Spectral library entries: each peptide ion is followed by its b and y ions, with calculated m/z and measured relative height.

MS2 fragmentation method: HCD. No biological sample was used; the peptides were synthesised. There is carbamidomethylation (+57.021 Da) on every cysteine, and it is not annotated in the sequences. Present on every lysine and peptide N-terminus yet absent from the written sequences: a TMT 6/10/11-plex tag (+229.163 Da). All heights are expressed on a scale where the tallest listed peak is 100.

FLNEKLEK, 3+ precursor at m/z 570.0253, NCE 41
376.276	80	y1+
377.239	100	b1+
488.334	35	y4++
490.323	45	b2+
505.318	62	y2+
545.837	27	b5++
552.855	16	y5++
602.379	17	b6++
604.366	40	b3+
609.877	41	y6++
618.402	63	y3+
666.419	51	y7++
666.900	44	b7++
733.408	42	b4+
975.660	6	y4+
1090.666	2	b5+
1104.703	4	y5+
1218.746	4	y6+
1332.793	2	b7+

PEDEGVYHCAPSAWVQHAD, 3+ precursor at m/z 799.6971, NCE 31
134.045	9	y1+
205.082	8	y2+
342.141	85	y3+
456.266	8	b2+
470.199	20	y4+
569.268	19	y5+
571.292	45	b3+
578.777	52	b8++
658.793	58	b9++
689.802	6	y12++
694.311	70	b10++
700.335	11	b4+
757.357	42	b5+
786.354	17	b12++
821.872	47	b13++
856.425	89	b6+
914.912	34	b14++
964.446	23	b15++
1010.469	32	y9+
1019.488	100	b7+
1028.475	28	b16++
1081.506	11	y10+
1156.547	14	b8+
1241.537	12	y11+
1316.578	7	b9+

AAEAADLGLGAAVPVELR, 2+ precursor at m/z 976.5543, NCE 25
175.119	21	y1+
288.203	35	y2+
301.207	19	b1+
372.244	15	b2+
417.246	8	y3+
501.287	33	b3+
572.324	23	b4+
613.367	86	y5+
643.361	23	b5+
712.435	16	y6+
758.388	100	b6+
783.472	15	y7+
854.509	10	y8+
871.472	39	b7+
911.531	39	y9+
928.494	16	b8+
1024.615	11	y10+
1041.578	36	b9+
1081.636	40	y11+
1098.599	11	b10+
1169.636	15	b11+
1194.720	74	y12+
1240.673	22	b12+
1309.747	20	y13+
1339.742	70	b13+
1380.785	15	y14+
1451.822	20	y15+
1535.863	3	b15+
1580.864	10	y16+
1651.901	11	y17+
1664.906	10	b16+
1777.990	4	b17+